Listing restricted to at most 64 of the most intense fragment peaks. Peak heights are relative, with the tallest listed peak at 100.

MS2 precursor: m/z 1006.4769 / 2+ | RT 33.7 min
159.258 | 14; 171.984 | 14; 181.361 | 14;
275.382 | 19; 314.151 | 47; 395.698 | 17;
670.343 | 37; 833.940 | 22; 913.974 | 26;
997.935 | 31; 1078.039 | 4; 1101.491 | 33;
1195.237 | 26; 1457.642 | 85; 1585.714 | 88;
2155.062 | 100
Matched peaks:
1457.642: y12
1585.714: y13
314.151: b3
670.343: b6
Rank 1: ANQIKDQIEDTTSEYEK
Reliability: 0.90
Calculated mass: 2010.9382 Da
Explained intensity: 45%
Source protein: Heat shock protein 60A (Hsp60A, O02649)
Protein positions: 367-383
Organism: Drosophila melanogaster

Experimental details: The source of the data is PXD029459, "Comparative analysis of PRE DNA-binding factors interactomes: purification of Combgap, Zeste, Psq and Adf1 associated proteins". Sample: Drosophila melanogaster. Conditions of this sample: strain: S2 cells; material: nuclear extract; extract: immunoprecipitation eluate. The proteins underwent trypsin digestion. Tandem mass spectra were obtained on Orbitrap Fusion Lumos.